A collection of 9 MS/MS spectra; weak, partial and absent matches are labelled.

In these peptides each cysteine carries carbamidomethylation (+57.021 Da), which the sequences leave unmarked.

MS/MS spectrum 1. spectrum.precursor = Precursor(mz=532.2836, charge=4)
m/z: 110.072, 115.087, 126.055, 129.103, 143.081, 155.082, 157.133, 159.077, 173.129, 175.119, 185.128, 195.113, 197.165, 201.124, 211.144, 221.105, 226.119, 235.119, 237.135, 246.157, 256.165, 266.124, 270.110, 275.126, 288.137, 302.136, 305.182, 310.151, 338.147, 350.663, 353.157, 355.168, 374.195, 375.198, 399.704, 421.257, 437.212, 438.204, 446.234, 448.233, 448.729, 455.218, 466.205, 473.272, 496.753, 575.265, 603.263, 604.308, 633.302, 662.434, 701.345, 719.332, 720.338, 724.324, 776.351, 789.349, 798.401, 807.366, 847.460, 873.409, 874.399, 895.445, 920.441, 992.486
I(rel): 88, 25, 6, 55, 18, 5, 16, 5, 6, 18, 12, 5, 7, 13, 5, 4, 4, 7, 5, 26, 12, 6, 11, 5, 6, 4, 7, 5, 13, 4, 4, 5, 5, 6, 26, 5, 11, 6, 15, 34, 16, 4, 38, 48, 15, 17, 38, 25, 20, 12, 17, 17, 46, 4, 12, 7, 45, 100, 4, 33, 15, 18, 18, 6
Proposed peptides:
- KLAIVHHPDKNPGDASAEAR - fairly confident
Identified fragments: immonium H (110.07), y9 (873.41), y2 (246.16), y6 (604.31), y1 (175.12), y7 (719.33), y4 (446.23), y8 (776.35), b6 (662.43), y9++ (437.21), internal-PGD (270.11), y3 (375.20), internal-AIVH (421.26), internal-VHH (374.20), y14-NH3++ (724.32)

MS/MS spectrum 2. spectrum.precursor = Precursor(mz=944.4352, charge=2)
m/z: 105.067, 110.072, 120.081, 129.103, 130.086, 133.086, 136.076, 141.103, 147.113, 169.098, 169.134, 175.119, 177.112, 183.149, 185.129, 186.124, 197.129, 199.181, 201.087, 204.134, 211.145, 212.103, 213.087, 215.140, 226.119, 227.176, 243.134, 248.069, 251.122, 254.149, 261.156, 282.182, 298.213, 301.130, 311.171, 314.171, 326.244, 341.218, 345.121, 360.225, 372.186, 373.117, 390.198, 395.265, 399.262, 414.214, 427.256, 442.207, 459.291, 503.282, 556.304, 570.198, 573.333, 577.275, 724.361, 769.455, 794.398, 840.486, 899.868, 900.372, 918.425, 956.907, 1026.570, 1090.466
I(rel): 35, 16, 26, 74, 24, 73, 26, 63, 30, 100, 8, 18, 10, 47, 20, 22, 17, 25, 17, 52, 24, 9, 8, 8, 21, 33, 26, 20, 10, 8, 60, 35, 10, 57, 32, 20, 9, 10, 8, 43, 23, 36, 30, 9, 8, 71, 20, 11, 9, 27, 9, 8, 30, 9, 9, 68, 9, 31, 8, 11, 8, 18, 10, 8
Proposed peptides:
- SCPDCAGNWAPVNVGVGK - fairly confident
Identified fragments: y1-H2O (129.10), y8 (769.46), y2 (204.13), y4 (360.23), internal-CPD (373.12), internal-PVN (311.17), y9 (840.49), y6 (573.33), y1 (147.11), y1-NH3 (130.09), y2-H2O (186.12), b2 (248.07), y10 (1026.57), y5 (459.29), y6-NH3 (556.30), b3 (345.12)

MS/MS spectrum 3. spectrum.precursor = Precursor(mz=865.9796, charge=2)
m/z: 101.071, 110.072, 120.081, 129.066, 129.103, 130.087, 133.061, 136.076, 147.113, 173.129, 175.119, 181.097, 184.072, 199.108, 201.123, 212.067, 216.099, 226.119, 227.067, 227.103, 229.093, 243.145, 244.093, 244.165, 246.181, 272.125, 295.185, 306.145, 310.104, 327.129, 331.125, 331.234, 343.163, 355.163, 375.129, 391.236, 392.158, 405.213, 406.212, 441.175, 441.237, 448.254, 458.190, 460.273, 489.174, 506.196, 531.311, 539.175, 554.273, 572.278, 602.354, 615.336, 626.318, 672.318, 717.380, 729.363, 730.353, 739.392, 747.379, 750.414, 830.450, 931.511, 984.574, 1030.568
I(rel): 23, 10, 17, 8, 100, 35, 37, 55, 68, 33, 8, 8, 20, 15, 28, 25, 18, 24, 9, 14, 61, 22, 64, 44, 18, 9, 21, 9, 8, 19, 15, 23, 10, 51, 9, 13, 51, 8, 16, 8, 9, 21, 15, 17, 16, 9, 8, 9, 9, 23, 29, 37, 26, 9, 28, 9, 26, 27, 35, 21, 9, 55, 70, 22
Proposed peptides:
- NNYNKIPEQSLALVK - fairly confident
Identified fragments: y1-H2O (129.10), y9 (984.57), y1 (147.11), b2 (229.09), immonium Y (136.08), internal-PEQ (355.16), b3 (392.16), y1-NH3 (130.09), b6 (747.38), b6-NH3 (730.35), internal-PEQSLA (626.32), b2-NH3 (212.07), immonium Q (101.07), y2 (246.18), b4-NH3 (489.17), internal-YNK (406.21), b4 (506.20), b3-NH3 (375.13), b6-H2O (729.36)

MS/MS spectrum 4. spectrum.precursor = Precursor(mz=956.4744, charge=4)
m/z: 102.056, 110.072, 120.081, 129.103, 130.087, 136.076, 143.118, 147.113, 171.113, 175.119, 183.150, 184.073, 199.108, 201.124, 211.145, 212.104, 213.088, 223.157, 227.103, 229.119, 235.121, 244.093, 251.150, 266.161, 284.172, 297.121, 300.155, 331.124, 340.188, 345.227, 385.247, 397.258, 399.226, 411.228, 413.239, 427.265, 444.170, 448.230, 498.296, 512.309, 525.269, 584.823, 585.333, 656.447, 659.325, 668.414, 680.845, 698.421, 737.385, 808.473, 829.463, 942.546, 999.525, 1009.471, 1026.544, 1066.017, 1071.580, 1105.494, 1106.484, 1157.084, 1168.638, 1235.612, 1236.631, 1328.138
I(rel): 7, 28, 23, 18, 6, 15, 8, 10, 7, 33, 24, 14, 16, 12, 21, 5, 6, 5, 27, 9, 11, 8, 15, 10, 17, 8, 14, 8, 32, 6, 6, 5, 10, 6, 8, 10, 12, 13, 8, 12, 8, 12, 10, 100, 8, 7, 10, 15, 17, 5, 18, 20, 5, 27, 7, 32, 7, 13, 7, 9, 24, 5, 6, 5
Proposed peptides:
- (+42.01)-ASNEVDPHGGVPAASDRPAFIPLEANPELMTSLLHK - fairly confident
Identified fragments: b21++ (1066.02), internal-PLE (340.19), immonium H (110.07), b20++ (1009.47), y10 (1168.64), immonium F (120.08), y8 (942.55), y1-H2O (129.10), y7 (829.46), y2 (284.17), y6 (698.42), b11 (1105.49), internal-PHGGV (448.23), b4 (444.17), y10++ (584.82), y1 (147.11), y2-H2O (266.16), internal-PLEAN (525.27), internal-SNE (331.12), b3-H2O (297.12), immonium E (102.06), y9 (1071.58), y1-NH3 (130.09), b26++ (1328.14), y3 (397.26), b24++ (1235.61)

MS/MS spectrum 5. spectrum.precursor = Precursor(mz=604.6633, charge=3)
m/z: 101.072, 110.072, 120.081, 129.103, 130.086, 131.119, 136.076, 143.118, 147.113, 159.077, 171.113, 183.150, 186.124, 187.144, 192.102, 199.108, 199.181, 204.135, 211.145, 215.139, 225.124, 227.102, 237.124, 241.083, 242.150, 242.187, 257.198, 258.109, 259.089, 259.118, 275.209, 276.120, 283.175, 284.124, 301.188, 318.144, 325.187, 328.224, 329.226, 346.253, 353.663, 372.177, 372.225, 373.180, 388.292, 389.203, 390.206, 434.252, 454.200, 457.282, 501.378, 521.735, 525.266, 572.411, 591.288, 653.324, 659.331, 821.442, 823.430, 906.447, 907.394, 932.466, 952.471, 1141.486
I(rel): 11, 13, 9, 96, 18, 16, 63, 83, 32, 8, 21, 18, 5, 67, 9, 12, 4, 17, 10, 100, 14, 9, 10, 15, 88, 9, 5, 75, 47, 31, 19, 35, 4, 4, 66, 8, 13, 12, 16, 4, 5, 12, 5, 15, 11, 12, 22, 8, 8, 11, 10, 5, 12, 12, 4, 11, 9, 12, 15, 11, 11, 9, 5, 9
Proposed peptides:
- AVPLNHEDSNYALLKK - fairly confident
Identified fragments: y1-H2O (129.10), a2 (143.12), immonium Y (136.08), y1 (147.11), b2 (171.11), y2 (275.21), y1-NH3 (130.09), internal-PLN (325.19), immonium H (110.07), y14++ (821.44), y5 (572.41), y3 (388.29), y4 (501.38), y11++ (659.33), y2-H2O (257.20), internal-PLNHE (591.29)

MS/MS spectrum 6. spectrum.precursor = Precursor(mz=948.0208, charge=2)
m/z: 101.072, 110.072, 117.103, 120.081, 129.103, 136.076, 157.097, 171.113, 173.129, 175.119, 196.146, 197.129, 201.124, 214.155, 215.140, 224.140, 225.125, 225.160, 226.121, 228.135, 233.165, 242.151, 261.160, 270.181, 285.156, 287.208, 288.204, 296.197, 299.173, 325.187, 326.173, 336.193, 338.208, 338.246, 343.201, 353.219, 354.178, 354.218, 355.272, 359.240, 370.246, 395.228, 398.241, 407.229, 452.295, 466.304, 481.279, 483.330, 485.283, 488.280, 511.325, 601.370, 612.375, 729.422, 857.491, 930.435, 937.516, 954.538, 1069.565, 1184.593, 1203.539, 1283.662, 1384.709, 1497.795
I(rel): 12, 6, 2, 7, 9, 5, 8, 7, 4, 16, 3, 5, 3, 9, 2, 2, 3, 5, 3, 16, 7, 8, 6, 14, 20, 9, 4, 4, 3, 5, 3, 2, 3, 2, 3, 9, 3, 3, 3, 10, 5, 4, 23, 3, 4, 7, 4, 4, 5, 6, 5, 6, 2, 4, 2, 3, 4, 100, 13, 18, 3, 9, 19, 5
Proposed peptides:
- LGVQITVDDPQQLEAIR - confident
Identified fragments: y8 (954.54), b4 (398.24), internal-GVQ (285.16), y12 (1384.71), y10 (1184.59), internal-VQ (228.14), y1 (175.12), b3 (270.18), y9 (1069.57), immonium Q (101.07), y3 (359.24), y11 (1283.66), internal-GV-CO (129.10), internal-QI-CO (214.16), internal-QI (242.15), internal-GV (157.10), b2 (171.11), y4 (488.28), y5 (601.37), internal-IT-H2O (197.13), internal-QIT-H2O (325.19), a4 (370.25), b5 (511.33), y13 (1497.80), a5 (483.33), internal-TV-CO (173.13), y6 (729.42), y8-NH3 (937.52), y2 (288.20), internal-PQQ (354.18), internal-QIT (343.20), internal-TV (201.12), internal-PQ (226.12), y7 (857.49), internal-IT (215.14), b6 (612.38)

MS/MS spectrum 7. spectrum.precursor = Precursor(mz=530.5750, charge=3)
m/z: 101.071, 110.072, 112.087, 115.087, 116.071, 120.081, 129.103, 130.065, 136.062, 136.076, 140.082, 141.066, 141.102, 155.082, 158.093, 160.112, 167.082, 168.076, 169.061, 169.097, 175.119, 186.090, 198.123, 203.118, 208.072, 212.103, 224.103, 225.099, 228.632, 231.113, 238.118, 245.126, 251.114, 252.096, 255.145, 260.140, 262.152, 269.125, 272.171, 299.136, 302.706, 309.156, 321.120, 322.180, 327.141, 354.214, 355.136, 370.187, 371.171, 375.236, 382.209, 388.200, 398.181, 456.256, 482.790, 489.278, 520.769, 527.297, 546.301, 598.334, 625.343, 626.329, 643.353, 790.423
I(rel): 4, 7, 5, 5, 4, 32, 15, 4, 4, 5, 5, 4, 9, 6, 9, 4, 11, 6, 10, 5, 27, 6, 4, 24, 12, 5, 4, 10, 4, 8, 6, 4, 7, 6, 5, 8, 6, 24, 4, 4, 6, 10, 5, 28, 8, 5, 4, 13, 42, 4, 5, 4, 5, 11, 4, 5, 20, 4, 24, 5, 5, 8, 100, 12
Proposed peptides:
- AQSS(+79.97)PTGPWAAPSPR - tentative
- AQS(+79.97)SPTGPWAAPSPR - doubtful
- AQSSPT(+79.97)GPWAAPSPR - doubtful
These differ only in where the modification sits.
Identified fragments (best match): y1 (175.12), b3-H2O (269.13), y4 (456.26), y1-NH3 (158.09), y2-NH3 (255.15), immonium R-NH3 (112.09), y6 (598.33), y5 (527.30), immonium Q (101.07), y4++ (228.63), y2 (272.17)

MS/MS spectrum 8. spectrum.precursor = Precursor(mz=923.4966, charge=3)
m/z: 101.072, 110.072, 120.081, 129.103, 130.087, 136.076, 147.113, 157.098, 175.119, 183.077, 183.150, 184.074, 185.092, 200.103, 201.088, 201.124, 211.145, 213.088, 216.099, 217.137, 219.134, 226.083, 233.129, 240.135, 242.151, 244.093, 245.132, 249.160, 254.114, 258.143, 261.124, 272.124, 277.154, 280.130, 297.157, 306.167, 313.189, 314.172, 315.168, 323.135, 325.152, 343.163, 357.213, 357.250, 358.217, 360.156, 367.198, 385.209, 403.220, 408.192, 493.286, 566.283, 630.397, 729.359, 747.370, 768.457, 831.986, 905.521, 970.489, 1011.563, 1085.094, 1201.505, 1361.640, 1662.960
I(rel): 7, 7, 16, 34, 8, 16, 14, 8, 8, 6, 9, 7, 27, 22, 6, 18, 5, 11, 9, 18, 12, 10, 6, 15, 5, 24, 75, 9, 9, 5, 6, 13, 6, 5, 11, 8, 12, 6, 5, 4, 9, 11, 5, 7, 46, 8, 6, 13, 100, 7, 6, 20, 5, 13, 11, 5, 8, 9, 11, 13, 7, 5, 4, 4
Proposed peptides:
- ENVEKFPDFPTDQAIIRPLSNPIK - fairly confident
Identified fragments: y1-H2O (129.10), b2 (244.09), immonium F (120.08), y1 (147.11), y18++ (1011.56), b6-H2O (729.36), internal-QAI (313.19), b6 (747.37), b3 (343.16), b2-H2O (226.08), y16++ (905.52), b3-H2O (325.15), a2 (216.10), y1-NH3 (130.09), internal-FPD (360.16), y15++ (831.99), y3 (357.25), immonium Q (101.07), y19++ (1085.09), y7 (768.46), a3 (315.17), internal-VEK (357.21), y15 (1662.96)

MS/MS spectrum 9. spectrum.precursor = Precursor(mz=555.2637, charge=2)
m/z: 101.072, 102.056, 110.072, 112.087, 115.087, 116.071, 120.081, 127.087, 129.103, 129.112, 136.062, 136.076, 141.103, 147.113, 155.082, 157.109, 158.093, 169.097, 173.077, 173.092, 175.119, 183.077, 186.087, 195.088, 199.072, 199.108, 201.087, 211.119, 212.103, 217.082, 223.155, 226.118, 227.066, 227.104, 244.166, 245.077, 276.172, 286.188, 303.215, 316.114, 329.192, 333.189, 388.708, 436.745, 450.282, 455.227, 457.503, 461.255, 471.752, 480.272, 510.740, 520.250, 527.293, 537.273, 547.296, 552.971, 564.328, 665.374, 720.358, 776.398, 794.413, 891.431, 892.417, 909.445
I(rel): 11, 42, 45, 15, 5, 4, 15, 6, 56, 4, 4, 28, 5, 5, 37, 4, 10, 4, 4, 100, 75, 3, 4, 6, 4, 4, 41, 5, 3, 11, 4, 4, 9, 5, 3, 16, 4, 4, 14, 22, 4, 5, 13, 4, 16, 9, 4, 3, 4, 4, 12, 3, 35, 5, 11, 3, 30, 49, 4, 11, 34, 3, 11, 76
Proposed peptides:
- AEDETNFKR - confident
Identified fragments: a2 (173.09), y7 (909.45), y1 (175.12), y5 (665.37), immonium E (102.06), b2 (201.09), y6 (794.41), y4 (564.33), b3 (316.11), internal-ED (245.08), y3 (450.28), immonium R-NH3 (112.09), immonium F (120.08), y2 (303.22), y6-H2O++ (388.71), y8-H2O++ (510.74), internal-ED-CO (217.08), y4-NH3 (547.30), y6-H2O (776.40), y7-NH3 (892.42), y1-NH3 (158.09), y7++ (455.23), internal-ED-H2O (227.07), y5++ (333.19), y1-H2O (157.11), internal-FK (276.17), immonium R (129.11), y2-NH3 (286.19), y7-H2O (891.43), b2-H2O (183.08)

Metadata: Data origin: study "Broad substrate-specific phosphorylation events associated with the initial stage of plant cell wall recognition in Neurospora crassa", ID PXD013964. Biological source: Neurospora crassa. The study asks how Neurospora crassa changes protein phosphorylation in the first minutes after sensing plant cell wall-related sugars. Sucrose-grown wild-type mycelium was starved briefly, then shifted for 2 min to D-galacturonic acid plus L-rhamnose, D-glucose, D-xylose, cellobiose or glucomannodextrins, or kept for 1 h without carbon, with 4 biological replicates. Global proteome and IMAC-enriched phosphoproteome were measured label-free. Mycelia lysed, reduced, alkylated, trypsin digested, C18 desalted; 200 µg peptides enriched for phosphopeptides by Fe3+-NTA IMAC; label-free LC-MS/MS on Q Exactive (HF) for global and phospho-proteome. Enzyme: trypsin.